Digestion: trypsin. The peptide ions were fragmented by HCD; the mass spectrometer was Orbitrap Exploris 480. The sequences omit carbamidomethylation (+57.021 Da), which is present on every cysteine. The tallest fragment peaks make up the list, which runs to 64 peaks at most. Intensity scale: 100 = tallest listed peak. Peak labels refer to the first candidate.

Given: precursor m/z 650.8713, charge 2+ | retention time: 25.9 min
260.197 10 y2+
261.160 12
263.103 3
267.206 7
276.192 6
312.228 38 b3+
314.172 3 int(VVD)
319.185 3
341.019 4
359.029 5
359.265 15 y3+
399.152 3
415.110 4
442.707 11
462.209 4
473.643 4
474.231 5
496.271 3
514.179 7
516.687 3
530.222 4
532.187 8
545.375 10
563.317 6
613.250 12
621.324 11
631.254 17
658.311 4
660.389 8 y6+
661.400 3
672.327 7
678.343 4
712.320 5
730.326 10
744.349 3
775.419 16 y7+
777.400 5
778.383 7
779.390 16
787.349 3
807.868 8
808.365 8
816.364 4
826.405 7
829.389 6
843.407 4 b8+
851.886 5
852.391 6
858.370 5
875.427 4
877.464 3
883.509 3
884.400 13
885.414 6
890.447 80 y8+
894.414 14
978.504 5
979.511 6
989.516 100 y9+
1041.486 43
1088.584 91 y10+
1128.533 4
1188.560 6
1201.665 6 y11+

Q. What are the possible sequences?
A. VLVVDDDSVVLK (prob. 0.99)